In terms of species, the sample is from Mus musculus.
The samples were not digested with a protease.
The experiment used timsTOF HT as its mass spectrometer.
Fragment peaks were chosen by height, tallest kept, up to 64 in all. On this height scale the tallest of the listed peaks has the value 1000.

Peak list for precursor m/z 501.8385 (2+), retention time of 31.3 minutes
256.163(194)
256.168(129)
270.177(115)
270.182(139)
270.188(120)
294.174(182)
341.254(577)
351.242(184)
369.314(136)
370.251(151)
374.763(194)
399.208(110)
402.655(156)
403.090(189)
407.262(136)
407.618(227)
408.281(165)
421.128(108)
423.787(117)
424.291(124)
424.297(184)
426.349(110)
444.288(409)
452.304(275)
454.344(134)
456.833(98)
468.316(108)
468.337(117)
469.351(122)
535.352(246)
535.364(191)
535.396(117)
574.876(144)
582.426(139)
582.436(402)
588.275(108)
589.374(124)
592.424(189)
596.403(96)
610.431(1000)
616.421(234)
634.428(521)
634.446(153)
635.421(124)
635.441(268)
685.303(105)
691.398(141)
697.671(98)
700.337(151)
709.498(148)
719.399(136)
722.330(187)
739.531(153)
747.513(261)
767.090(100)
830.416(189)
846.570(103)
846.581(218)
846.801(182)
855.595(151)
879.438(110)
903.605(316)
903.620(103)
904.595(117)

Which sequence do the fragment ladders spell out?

The 2+ precursor at m/z 501.8385 corresponds to a neutral mass of 1001.662 Da.

y series, read from the C-terminus, starting from water plus a proton (19.018):
y? 407.262: +388.244 = a stretch of undetermined residues
y? 535.364: +128.102 = K
y? 634.428: +99.064 = V
y? 747.513: +113.085 = L/I
y? 846.581: +99.068 = V
y? 903.605: +57.024 = G
Last y -> MH+ (whole peptide): 99.06 = V

Beginning at a proton (1.007), read the b ions from the N-terminus:
b? 256.168: +255.161 = a gap, perhaps R + V
b? 468.316: +212.148 = a gap, perhaps L/I + V
b? 596.403: +128.087 = K
b? 709.498: +113.095 = L/I
From: last b ion; to: whole peptide (MH+ - H2O); difference: 275.16 = a gap, perhaps F + K

These singly charged ions give only part of the sequence: VGVLVKL[275.16 Da]. Mass does not tell L from I, so L stands for either.

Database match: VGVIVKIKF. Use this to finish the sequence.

275.16 = KF (calculated 275.163)
The whole peptide comes to 1001.664 Da, against 1001.662 measured.

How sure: high, 99%
Peak labels: 341.25 (internal IVK), 634.43 (y5+), 903.61 (y8+), 452.30 (y8++), 747.51 (y6+), 846.58 (y7+), 535.36 (y4+), 351.24 (b4-H2O+), 709.50 (b7+), 270.18 (internal GVI), 407.26 (y3+), 256.17 (b3+), 424.29 (y7++ isotope), 469.35 (internal VKIK), 423.79 (y7++), 468.32 (b5+), 596.40 (b6+)